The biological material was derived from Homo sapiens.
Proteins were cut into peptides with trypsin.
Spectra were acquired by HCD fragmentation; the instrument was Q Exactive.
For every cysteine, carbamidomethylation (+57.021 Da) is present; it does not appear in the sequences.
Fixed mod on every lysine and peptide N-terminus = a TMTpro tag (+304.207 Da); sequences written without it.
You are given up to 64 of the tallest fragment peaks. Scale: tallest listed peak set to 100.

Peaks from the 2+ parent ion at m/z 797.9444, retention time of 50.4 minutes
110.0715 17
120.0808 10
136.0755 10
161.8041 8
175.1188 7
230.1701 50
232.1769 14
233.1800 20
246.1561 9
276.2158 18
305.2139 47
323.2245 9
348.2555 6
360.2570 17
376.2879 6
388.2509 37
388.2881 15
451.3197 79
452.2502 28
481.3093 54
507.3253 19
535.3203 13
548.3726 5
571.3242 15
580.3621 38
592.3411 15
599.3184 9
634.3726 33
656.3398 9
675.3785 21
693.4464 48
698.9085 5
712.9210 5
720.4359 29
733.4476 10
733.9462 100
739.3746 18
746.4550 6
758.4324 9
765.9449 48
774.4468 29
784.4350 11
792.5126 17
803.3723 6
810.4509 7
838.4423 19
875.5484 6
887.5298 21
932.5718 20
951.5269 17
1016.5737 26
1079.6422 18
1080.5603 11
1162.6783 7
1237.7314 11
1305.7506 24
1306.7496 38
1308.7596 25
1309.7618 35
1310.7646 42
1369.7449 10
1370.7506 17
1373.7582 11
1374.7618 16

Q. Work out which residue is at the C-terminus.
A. Lysine [K].

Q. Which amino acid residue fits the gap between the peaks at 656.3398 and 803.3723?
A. The difference is 147.0325, which corresponds to methionine (M) with oxidation, residue mass 147.0354.

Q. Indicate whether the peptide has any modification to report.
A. Yep: oxidation on M1 and oxidation on M4.

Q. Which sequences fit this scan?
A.
* M[Oxidation]FGM[Oxidation]VLEK (high, 99%)

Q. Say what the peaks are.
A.
451.32 y1+
765.94 prec-CH4SO++
693.45 y3+
305.21 intact tag
580.36 y2+
388.25 y4-NH3++
452.25 b1+
932.57 y6-CH4SO+
838.44 b5-CH4SO+
739.37 b4-CH4SO+
1079.64 y7-CH4SO+
951.53 b6-CH4SO+
792.51 y4+
592.34 b3-CH4SO+
571.32 a2+
535.32 b2-CH4SO+
120.08 imm. F
656.34 b3+
599.32 b2+
803.37 b4+
875.55 y5-CH4SO+

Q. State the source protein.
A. Exportin-2 (CSE1L, P55060), residues 817 to 824.

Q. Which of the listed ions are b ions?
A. b1, b2, b3 and b4.